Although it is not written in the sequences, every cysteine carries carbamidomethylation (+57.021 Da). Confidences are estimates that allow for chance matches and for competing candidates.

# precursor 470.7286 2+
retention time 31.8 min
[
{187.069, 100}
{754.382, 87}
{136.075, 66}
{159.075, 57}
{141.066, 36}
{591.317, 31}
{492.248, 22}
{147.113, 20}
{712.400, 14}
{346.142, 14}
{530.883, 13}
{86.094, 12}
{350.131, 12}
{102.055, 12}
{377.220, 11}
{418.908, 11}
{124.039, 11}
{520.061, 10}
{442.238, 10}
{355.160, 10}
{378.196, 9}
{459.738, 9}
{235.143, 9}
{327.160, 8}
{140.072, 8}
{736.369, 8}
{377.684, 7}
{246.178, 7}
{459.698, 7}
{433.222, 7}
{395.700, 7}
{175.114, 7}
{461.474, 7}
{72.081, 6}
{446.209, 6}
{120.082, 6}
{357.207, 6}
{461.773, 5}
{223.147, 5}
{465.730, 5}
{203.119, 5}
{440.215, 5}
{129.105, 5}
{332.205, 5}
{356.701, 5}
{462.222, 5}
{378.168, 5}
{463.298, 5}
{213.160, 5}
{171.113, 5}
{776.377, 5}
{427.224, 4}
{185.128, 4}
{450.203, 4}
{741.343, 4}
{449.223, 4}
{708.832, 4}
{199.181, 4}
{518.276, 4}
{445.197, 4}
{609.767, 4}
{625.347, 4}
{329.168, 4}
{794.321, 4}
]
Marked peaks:
72.081: Imm-V
102.055: Imm-E
136.075: Imm-Y
147.113: y(1)
159.075: a(2)
187.069: b(2)
246.178: y(2)
346.142: int. VDM
350.131: b(3)
377.220: y(3)
378.168: int. YVD
492.248: y(4)
591.317: y(5)
736.369: y(6)-H2O
754.382: y(6)
Putative peptide: GEYVDMVK
Est. probability: 99%
Formula: C41H65N9O14S | Calculated monoisotopic mass: 939.4372 Da | Mass error: +5.8 ppm | Share of listed intensity explained: 57%

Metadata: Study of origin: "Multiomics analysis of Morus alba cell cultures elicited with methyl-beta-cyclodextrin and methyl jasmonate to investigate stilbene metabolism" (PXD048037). This one is from Morus alba. Morus alba cell suspension cultures were elicited with methyl-beta-cyclodextrin plus methyl jasmonate to study stilbene biosynthesis. Elicited and control cultures were sampled over a time course, and label-free proteomics was run at 24, 48 and 72 hours alongside RNA-seq used to reannotate the genome. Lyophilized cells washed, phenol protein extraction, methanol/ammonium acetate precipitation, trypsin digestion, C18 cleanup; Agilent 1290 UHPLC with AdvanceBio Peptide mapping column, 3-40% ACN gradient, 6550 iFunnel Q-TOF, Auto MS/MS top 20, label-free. Sample details: material: suspension culture cells; extract: total protein, phenol extraction, tryptic digest. Digest: trypsin. The instrument in this experiment was 6550 iFunnel Q-TOF LC/MS; ions were fragmented by CID.